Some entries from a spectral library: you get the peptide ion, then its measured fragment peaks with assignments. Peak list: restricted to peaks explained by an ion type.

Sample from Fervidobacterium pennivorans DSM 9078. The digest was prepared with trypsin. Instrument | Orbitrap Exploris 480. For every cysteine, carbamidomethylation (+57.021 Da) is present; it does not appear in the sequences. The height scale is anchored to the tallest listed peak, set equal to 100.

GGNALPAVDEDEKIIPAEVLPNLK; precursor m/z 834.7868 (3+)
(980.580,100) "y_9"|(471.293,99) "y_4"|(300.129,91) "b_4"|(1045.578,75) "y_19++"|(229.093,57) "b_3"|(272.134,42) "a_4"|
(129.102,40) "y_1-H2O"|(385.219,31) "a_5"|(1093.662,30) "y_10"|(413.215,29) "b_5"|(396.186,28) "b_5-NH3"|(147.113,23) "y_1"|
(1619.858,20) "b_16"|(325.188,18) "int LPN"|(584.374,16) "y_5"|(383.191,15) "int PAVD"|(1206.751,15) "y_11"|(627.262,15) "int PAVDED"|
(268.165,13) "int PAV"|(490.797,12) "y_9++"|(260.196,11) "y_2"|(812.489,10) "y_7"|(512.237,9) "int PAVDE"|(961.524,9) "y_17++"
Estimated probability: 99%

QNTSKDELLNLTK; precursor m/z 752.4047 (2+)
(129.102,100) "y_1-H2O"|(743.893,77) "p-NH3++"|(248.161,47) "y_2"|(147.113,47) "y_1"|(341.218,40) "int LLN"|(743.399,36) "p-H2O++"|
(945.529,26) "y_8"|(130.086,25) "y_1-NH3"|(475.288,18) "y_4"|(243.109,17) "b_2"|(1261.700,17) "y_11"|(1160.658,16) "y_10"|
(1126.532,15) "b_10-NH3"|(899.412,14) "b_8-NH3"|(361.243,14) "y_3"|(226.082,13) "b_2-NH3"|(679.352,13) "b_12++"|(230.150,11) "y_2-H2O"|
(1073.630,11) "y_9"|(393.177,10) "b_7-H2O++"|(225.098,10) "b_2-H2O"|(657.289,10) "b_6-NH3"
Estimated probability: 99%

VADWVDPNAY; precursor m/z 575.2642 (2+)
(182.081,100) "y_1"|(136.076,73) "imm(Y)"|(143.118,60) "a_2"|(171.113,49) "b_2"|(159.091,46) "imm(W)"|(286.139,44) "b_3"|
(401.182,34) "int DWV"|(447.187,31) "y_4-NH3"|(283.140,31) "int PNA"|(444.225,29) "a_4"|(472.219,26) "b_4"|(253.118,23) "y_2"|
(686.312,22) "b_6"|(398.165,22) "int DPNA"|(373.148,20) "int ADW"|(464.214,19) "y_4"|(327.129,19) "int DPN"|(516.207,16) "int DWVD"|
(562.214,13) "y_5-NH3"|(571.286,11) "b_5"|(897.406,9) "b_8"
Estimated probability: 99%

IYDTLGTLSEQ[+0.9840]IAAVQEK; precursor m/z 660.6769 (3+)
(645.357,100) "y_6"|(574.319,50) "y_5"|(758.437,37) "y_7"|(503.284,36) "y_4"|(129.102,34) "y_1-H2O"|(249.159,33) "a_2"|
(136.076,32) "imm(Y)"|(387.187,28) "y_3-NH3"|(404.213,26) "y_3"|(887.477,23) "y_8"|(1103.565,21) "y_10"|(386.203,20) "y_3-H2O"|
(258.145,19) "y_2-H2O"|(493.229,16) "b_4"|(346.126,12) "int SEQ[+0.9840]"|(764.390,12) "b_7"|(242.150,12) "int AAV"|(147.113,12) "y_1"|
(606.314,12) "b_5"|(277.155,12) "b_2"|(475.219,11) "b_4-H2O"|(276.157,10) "y_2"|(380.145,10) "int YDT"
Estimated probability: 99%